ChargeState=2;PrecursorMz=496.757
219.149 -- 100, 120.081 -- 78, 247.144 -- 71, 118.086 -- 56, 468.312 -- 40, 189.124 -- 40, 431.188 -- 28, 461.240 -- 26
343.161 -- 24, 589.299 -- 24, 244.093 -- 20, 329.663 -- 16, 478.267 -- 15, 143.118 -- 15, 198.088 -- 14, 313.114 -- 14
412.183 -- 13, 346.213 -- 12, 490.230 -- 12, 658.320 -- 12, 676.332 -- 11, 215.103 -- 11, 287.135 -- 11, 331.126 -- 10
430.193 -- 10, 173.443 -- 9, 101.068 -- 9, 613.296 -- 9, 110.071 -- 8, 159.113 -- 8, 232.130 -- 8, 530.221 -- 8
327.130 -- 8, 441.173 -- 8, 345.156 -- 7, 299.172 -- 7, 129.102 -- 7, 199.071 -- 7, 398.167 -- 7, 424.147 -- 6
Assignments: 118.086: y_1, 189.124: y_2, 247.144: b_2, 346.213: b_3, 461.240: b_4, 589.299: b_5, 676.332: b_6, 299.172: y_3-18, 658.320: b_6-18, 219.149: a_2, 215.103: internal VD, 244.093: internal DQ, 287.135: internal SQA, 313.114: internal DQS-18, 331.126: internal DQS, 343.161: internal VDQ, 430.193: internal VDQS, 120.081: imm F
Match: FVVDQSQAV
Conf.: 0.99
Modifications: none | Share of listed intensity explained: 67% | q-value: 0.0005 | Protein: Scaffold protein ILK (ILK, Q13418) | Stretches of unproven order: F1-V2

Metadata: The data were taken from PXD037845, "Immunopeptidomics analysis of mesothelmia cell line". Organism(s): Homo sapiens. Cryomilled cells lysed in IGEPAL buffer; HLA-I complexes captured with W6/32 antibody, eluted with 10% acetic acid, RP-HPLC fractionated into 48 fractions concatenated to 10; nanoLC C18 Orbitrap Fusion DDA, HCD, no enzyme. Keep in mind that nobody digested this sample with a protease before measuring it. The experiment used Orbitrap Fusion as its mass spectrometer.